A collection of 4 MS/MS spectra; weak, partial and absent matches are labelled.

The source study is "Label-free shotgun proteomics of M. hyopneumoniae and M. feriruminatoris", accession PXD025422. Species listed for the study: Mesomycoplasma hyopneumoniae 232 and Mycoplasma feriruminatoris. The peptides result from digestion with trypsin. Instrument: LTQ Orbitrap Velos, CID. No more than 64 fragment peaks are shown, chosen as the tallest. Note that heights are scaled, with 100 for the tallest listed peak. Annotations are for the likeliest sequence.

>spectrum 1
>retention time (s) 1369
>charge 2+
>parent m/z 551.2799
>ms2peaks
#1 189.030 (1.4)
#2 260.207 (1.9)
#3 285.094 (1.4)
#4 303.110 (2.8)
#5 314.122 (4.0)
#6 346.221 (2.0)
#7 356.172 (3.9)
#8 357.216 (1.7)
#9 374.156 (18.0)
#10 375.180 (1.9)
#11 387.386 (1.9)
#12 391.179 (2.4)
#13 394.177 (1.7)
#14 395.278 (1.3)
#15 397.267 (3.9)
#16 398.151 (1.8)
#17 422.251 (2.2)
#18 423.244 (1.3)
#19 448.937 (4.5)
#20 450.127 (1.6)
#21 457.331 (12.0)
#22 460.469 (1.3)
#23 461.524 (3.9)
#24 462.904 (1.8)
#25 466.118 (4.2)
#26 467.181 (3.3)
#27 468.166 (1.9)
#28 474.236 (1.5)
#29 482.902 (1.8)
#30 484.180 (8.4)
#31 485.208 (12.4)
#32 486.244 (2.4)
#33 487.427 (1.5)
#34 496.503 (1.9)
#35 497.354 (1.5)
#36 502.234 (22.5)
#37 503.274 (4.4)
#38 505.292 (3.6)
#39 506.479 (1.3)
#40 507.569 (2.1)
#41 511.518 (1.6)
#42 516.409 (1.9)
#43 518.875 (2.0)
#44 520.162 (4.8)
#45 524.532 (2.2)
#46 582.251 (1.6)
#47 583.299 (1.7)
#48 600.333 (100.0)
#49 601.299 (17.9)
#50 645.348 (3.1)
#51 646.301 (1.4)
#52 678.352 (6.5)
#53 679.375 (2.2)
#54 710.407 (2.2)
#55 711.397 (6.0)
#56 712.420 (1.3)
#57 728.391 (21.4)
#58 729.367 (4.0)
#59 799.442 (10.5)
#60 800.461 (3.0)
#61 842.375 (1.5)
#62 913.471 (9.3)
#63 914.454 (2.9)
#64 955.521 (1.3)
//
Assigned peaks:
y4: 503.274
y5: 600.333
y6: 728.391
y7: 799.442
y8: 913.471
b4: 374.156
b5: 502.234
b8: 842.375
y3-NH3: 357.216
y4-NH3: 486.244
y5-NH3: 583.299
y6-H2O: 710.407
b5-NH3: 485.208
b6-NH3: 582.251
a5: 474.236
Hits:
1. STNAQPENLK, very strong

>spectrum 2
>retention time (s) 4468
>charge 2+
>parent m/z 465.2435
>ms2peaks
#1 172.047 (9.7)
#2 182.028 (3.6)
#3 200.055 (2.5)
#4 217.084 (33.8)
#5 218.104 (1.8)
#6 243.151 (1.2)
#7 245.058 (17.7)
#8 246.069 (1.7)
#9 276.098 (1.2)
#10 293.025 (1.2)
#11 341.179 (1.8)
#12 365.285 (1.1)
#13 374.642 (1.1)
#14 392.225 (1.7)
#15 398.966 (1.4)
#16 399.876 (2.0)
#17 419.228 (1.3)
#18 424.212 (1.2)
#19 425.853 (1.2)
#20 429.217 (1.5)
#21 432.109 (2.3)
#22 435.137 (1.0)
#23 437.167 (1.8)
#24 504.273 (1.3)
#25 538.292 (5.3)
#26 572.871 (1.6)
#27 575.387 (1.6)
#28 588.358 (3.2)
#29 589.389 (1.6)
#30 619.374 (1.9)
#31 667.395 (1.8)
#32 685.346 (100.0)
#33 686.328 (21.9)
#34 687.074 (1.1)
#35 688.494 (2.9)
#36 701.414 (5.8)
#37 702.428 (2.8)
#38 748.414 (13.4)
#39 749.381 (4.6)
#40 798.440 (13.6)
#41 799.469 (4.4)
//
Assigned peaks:
y4: 538.292
y5: 685.346
y6: 798.440
b5: 619.374
b6: 748.414
Hits:
1. MIFKVEY, very strong

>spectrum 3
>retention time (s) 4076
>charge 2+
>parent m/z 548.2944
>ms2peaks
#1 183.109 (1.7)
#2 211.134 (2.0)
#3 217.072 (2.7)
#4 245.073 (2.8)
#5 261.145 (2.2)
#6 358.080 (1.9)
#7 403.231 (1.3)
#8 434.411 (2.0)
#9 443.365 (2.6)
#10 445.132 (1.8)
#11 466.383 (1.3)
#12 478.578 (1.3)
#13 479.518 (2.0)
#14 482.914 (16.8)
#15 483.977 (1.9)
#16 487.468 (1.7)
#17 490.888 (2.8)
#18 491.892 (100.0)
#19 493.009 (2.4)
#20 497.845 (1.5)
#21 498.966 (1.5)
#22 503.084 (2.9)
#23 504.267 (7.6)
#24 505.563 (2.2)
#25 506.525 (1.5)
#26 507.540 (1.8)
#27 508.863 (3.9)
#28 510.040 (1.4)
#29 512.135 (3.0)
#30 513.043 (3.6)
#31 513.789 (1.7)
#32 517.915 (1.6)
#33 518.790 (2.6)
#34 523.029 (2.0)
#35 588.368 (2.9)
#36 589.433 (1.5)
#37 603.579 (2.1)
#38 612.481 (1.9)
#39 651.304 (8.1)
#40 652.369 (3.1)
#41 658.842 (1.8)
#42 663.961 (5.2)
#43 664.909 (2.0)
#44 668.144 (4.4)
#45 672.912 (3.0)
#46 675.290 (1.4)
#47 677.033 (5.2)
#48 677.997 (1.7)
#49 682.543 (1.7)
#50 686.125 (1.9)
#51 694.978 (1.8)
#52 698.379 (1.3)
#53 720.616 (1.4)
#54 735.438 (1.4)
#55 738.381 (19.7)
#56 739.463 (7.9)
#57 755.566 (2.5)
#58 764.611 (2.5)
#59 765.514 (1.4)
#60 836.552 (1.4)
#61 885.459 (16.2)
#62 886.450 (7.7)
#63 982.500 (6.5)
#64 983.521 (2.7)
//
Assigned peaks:
y4: 403.231
y7: 738.381
y8: 885.459
y9: 982.500
y8 isotope: 886.450
Hits:
1. IPFSFTQAGK, strong

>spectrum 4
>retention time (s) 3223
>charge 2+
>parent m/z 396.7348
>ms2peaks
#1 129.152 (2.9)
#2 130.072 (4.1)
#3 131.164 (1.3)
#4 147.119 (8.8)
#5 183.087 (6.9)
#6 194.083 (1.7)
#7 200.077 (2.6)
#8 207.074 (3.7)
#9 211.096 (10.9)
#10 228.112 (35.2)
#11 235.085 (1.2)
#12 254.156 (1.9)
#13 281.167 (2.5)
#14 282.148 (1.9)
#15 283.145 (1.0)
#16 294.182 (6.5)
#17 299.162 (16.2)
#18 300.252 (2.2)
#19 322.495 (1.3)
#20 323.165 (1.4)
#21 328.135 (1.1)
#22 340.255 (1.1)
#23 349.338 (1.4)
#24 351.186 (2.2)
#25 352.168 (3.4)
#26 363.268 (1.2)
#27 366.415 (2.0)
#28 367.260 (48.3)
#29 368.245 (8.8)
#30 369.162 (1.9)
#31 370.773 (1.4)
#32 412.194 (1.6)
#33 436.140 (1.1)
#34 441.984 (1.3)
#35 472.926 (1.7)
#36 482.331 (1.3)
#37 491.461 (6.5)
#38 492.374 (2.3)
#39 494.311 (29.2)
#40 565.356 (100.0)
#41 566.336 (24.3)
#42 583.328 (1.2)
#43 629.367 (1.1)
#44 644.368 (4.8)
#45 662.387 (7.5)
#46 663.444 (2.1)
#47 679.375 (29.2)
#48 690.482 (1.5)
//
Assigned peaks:
y2: 294.182
y4: 494.311
y5: 565.356
y6: 679.375
b3: 299.162
b3-H2O: 281.167
b3-NH3: 282.148
Hits:
1. LNAISFK, moderate